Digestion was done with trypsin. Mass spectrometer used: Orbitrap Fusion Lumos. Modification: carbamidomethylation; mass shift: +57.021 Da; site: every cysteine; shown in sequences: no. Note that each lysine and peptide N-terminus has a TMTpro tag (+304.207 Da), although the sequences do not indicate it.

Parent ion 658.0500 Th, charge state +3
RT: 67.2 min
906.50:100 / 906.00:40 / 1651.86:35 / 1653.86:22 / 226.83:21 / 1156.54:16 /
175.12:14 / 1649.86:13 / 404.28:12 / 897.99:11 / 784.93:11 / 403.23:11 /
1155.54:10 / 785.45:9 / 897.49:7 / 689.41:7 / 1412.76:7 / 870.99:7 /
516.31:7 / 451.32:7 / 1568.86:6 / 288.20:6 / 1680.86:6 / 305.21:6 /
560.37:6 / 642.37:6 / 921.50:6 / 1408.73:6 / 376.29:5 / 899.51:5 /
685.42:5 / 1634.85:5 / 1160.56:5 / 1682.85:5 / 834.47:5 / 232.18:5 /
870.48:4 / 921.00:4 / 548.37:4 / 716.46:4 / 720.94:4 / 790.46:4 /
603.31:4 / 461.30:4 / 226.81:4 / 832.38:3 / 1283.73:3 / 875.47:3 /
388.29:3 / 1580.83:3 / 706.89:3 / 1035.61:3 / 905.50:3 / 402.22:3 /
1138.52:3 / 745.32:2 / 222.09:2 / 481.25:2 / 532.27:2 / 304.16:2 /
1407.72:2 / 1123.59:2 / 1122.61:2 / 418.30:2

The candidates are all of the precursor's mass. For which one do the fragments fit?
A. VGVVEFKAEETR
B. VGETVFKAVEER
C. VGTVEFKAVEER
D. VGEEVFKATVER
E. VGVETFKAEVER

VGVETFKAEVER, choice E. Matching the b and y ions to the spectrum gives 9 for A, 13 for B, 13 for C, 9 for D and 21 for E.

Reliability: 99%
Matched peaks: y1 +R 175.12; y2 +E 304.16; y3 +V 403.23; y4 +E 532.27; y5 +A 603.31; y6 +K 1035.61; y8 +TF 1283.73; y8^2 642.37; y9 +E 1412.76; y9^2 706.89; y11 +GV 1568.86; y11^2 784.93; b1 +V 404.28; b2 +G 461.30; b3 +V 560.37; b4 +E 689.41; b5 +T 790.46; b7^2 +FK 685.42; b8^2 +A 720.94; b9^2 +E 785.45; b11^2 +VE 899.51; a1 376.29; tag ion 305.21